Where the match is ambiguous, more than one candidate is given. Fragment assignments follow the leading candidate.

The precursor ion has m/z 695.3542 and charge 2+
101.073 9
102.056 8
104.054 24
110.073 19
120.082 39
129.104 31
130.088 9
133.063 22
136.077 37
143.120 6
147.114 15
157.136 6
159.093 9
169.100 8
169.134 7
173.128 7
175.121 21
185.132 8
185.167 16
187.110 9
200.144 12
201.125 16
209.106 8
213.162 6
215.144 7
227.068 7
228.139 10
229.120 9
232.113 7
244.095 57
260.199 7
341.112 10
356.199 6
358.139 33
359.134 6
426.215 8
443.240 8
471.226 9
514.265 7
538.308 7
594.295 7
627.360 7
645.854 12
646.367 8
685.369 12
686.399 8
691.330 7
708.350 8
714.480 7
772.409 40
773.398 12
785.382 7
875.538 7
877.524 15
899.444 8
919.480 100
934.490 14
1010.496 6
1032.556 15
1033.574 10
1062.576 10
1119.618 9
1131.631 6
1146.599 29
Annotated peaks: y1 (175.121); y4 (538.308); y5 (685.369); y6 (772.409); y7 (919.480); y8 (1032.556); y9 (1146.599); b2 (244.095); b3 (358.139); b4 (471.226); b2-NH3 (227.068); b3-NH3 (341.112); int(NI-CO) (200.144); int(LS) (201.125); int(NI) (228.139); int(QNI) (356.199); imm Q (101.073); imm F (120.082); imm Y (136.077)
Putative peptide: DQNIFSFYLSR - 0.99
Calculated mass: 1388.6725 Da
Mass error: +15.4 ppm
Bond coverage: 7 of 10
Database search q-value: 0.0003
Protein match: Cathepsin D (CTSD, P07339)
Taxon: Homo sapiens
Measured neutral mass: 1388.694 Da
Termini: one end was not made by the enzyme

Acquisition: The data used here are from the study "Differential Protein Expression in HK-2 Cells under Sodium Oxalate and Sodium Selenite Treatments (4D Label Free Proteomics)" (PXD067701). Origin (species): Homo sapiens. Sample details: strain: HK-2; material: cells; treatment: sodium oxalate. The protein sample was treated with trypsin for digestion. Fragmentation: HCD; instrument: Q Exactive.